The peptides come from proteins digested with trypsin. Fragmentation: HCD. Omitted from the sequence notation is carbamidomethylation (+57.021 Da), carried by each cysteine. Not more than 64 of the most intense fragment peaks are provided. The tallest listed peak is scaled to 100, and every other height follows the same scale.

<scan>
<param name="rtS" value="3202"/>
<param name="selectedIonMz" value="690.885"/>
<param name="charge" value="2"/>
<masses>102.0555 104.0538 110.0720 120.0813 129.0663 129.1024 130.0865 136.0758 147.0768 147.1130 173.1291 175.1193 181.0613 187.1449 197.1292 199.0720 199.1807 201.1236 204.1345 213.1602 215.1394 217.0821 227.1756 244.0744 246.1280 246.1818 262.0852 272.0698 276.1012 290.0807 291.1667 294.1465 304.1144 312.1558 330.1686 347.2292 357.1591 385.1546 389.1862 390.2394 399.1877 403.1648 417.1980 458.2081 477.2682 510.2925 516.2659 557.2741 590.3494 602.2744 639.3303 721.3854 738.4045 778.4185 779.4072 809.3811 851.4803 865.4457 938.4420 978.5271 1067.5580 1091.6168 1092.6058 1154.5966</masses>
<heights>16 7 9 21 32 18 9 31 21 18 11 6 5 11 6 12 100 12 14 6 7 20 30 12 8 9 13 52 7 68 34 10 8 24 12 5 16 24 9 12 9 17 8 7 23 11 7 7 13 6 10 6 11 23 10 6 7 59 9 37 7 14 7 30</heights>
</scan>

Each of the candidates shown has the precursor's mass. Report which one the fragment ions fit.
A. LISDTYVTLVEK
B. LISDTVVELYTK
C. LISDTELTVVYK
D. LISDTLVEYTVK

Pick D, LISDTLVEYTVK.

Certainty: 99%
Peak annotations:
102.0555 immonium E
129.1024 y1-18
130.0865 y1-17
136.0758 immonium Y
147.1130 y1
199.1807 a2
227.1756 b2
246.1818 y2
304.1144 internal-SDT
312.1558 internal-DTL-18
330.1686 internal-DTL
347.2292 y3
417.1980 internal-ISDT
510.2925 y4
639.3303 y5
738.4045 y6
851.4803 y7
1067.5580 y9
1154.5966 y10
Likely also present: ECIISGMLSVSGK/2 at m/z 690.85, with y2 204.1345, b2 290.0807, y3 291.1667, b3 403.1648, y5 477.2682, y6 590.3494, y8 778.4185, y9 865.4457, y10 978.5271, y11 1091.6168